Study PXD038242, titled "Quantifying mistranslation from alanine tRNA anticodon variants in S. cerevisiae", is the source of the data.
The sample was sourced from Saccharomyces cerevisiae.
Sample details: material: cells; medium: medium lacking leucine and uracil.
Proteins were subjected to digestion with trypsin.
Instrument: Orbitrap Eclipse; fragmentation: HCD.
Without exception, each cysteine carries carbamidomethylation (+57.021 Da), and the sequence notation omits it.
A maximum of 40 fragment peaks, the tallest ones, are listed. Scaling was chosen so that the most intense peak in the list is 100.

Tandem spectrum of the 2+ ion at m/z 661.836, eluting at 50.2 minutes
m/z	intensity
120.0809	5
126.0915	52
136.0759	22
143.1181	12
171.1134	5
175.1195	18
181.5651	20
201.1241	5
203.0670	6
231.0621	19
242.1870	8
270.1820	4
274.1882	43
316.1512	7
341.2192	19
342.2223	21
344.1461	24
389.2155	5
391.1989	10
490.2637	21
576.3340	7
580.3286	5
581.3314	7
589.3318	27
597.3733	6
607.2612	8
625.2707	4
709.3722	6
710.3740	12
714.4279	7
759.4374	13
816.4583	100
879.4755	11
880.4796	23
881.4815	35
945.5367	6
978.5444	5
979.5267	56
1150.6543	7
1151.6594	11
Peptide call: DDLYGK[+42.0106]VTDVR
Certainty: firm
PTMs: acetylation on K6
Intensity explained: 66%
Bond coverage: 9 of 10
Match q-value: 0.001
Source protein: Large ribosomal subunit protein uL1A (RPL1A, P0CX43)
Measured neutral mass: 1321.657 Da
Cleavage: one end was not made by the enzyme
Explained peaks:
126.0915  imm. K(ac)-NH3
136.0759  imm. Y
143.1181  imm. K(ac)
175.1195  y1
201.1241  internal VT
203.0670  a2
231.0621  b2
242.1870  internal K[+42.0106]V-CO
270.1820  internal K[+42.0106]V
274.1882  y2
316.1512  a3
344.1461  b3
389.2155  y3
391.1989  internal YGK[+42.0106]
490.2637  y4
589.3318  y5
759.4374  y6
816.4583  y7
979.5267  y8